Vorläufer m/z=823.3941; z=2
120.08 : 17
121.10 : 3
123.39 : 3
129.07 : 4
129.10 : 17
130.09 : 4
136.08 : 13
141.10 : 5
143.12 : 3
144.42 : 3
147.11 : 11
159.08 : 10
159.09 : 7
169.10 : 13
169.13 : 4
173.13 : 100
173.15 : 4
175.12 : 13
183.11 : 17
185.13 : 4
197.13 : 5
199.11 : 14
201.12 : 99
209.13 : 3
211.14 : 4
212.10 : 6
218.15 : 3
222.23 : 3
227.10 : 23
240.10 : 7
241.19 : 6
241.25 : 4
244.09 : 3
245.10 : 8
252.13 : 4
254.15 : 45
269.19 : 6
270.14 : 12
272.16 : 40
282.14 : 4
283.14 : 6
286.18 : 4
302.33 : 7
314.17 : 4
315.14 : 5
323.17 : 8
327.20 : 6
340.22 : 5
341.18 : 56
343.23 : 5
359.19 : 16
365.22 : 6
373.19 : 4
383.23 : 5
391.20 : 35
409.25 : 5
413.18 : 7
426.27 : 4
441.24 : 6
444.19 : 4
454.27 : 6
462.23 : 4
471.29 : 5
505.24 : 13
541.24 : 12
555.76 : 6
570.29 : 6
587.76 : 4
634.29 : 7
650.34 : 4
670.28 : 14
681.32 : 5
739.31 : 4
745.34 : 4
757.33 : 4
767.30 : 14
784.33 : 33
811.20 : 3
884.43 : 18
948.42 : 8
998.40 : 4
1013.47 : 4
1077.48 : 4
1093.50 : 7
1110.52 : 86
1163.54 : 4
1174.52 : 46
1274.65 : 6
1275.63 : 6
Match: SLASLPEWQENPM[Oxidation]K
Conf.: very strong
Calculated mass: 1644.7818 Da | Precursor mass error: -4.9 ppm | Bond coverage: 10 of 13 | Residues whose order the peaks leave open: S1-L2, W8-Q9, P12-M13
Fragment ions:
y1-H2O+ 129.10
y1-NH3+ 130.09
y1+ 147.11
internal AS 159.08
W immonium 159.09
a2+ 173.13
b2-H2O+ 183.11
internal LA 185.13
internal PE-CO 199.11
b2+ 201.12
internal LP 211.14
internal NP 212.10
internal PE 227.10
internal EN 244.09
internal PM[Oxidation] 245.10
b3-H2O+ 254.15
b3+ 272.16
internal WQ 315.14
y3-CH4SO+ 327.20
b4-H2O+ 341.18
b4+ 359.19
y3+ 391.20
internal PEW 413.18
y4-CH4SO+ 441.24
internal EWQ 444.19
b5-H2O+ 454.27
y4+ 505.24
internal PEWQ 541.24
y9-CH4SO++ 555.76
y5-CH4SO+ 570.29
y9++ 587.76
y5+ 634.29
internal PEWQE 670.28
y7-CH4SO+ 884.43
y7+ 948.42
y8-CH4SO+ 1013.47
y8+ 1077.48
y9-CH4SO+ 1110.52
y9+ 1174.52

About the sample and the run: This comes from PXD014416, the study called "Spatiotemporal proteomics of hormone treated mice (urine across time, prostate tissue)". In terms of species, the sample is from Mus musculus. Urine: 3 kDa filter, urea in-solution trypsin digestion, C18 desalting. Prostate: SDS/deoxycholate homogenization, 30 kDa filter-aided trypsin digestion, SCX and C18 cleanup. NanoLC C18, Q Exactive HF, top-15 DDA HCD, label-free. The sample: material: prostate; treatment: untreated; time: 8 weeks. Digested with trypsin. Fragmentation technique: HCD.